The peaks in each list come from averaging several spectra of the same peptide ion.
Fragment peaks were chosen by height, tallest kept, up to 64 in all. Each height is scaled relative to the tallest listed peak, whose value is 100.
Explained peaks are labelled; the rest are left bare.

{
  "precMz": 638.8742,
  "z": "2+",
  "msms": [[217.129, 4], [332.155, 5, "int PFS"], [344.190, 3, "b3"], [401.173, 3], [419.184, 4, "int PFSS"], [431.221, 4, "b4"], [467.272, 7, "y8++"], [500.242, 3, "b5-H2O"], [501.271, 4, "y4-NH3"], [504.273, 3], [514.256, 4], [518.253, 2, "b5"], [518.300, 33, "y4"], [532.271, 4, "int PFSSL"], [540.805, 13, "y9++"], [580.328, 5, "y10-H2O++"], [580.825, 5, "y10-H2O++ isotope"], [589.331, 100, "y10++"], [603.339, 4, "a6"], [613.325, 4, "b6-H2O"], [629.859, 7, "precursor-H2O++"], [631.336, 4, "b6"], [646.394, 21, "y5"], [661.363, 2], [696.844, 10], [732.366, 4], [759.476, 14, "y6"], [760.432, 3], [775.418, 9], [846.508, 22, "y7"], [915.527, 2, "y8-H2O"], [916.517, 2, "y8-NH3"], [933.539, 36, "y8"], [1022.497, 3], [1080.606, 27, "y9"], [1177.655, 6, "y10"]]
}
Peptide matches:
- VPFSSLKPVFR 99%
Mods: none
Molecular formula: C62H97N15O14
Order taken from the database: P8-R11

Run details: In terms of species, the sample is from Zea mays. The spectra were recorded with CID fragmentation.